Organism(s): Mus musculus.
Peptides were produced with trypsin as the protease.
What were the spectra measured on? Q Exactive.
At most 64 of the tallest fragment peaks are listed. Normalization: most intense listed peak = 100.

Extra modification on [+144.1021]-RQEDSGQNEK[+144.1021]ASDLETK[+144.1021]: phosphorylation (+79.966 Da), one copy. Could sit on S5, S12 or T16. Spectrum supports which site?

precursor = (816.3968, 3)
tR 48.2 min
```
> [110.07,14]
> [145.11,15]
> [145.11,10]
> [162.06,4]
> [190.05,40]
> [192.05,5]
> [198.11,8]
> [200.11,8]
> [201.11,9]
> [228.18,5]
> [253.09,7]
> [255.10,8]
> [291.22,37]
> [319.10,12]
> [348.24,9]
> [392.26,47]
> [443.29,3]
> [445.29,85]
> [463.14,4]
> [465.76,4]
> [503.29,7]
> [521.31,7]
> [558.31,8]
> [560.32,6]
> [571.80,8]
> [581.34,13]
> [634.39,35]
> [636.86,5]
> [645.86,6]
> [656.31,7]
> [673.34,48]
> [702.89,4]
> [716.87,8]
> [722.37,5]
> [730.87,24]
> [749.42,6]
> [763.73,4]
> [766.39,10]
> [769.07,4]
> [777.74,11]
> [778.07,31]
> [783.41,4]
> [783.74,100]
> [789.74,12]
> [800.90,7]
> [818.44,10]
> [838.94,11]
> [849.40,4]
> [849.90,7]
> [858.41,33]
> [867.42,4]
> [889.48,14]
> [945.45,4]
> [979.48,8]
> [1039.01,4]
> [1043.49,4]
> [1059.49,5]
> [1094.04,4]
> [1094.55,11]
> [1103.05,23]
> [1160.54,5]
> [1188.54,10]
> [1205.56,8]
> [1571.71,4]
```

S12 is the site: [+144.1021]-RQEDSGQNEK[+144.1021]AS[+79.9663]DLETK[+144.1021]. Looking at y2 at 392.26, y3 at 521.31 and y4 at 634.39, the match is with S12, not with T16. Compatible with b10++ at 730.87, b11++ at 766.39 and b9 at 1188.54: S12. Not compatible: S5.

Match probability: 99%
Annotation: {"291.22": "y1", "392.26": "y2", "521.31": "y3", "634.39": "y4", "749.42": "y5", "558.31": "b3", "673.34": "b4", "945.45": "b7", "1059.49": "b8", "1188.54": "b9", "730.87": "b10++", "766.39": "b11++", "503.29": "y3-H2O", "818.44": "y6-H3PO4", "889.48": "y7-H3PO4", "581.34": "y8-H3PO4++", "645.86": "y9-H3PO4++", "702.89": "y10-H3PO4++", "838.94": "y13-H3PO4++", "656.31": "b4-NH3", "800.90": "b12-H3PO4++", "858.41": "b13-H3PO4++", "979.48": "b15-H3PO4++", "1160.54": "a9", "783.74": "p-H3PO4+++", "145.11": "tag ion"}